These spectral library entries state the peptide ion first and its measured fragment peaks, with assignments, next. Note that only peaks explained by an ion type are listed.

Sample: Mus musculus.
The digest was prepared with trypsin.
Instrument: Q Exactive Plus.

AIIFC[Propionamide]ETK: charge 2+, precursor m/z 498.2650
84.045 0.029 <Imm-E-H2O>
84.081 0.050 <Imm-K-NH3>
86.097 1.000 <Imm-L/I>
120.081 0.113 <Imm-F>
129.102 0.077 <y1-H2O>
130.086 0.027 <y1-NH3>
147.112 0.046 <y1>
157.133 0.374 <a2>
185.128 0.129 <b2>
248.160 0.054 <y2>
359.193 0.027 <y3-H2O>
377.203 0.022 <y3>
405.143 0.022 <int(C[Propionamide]ET)>
551.247 0.130 <y4>
698.315 0.161 <y5>
811.399 0.151 <y6>
ID confidence: 90%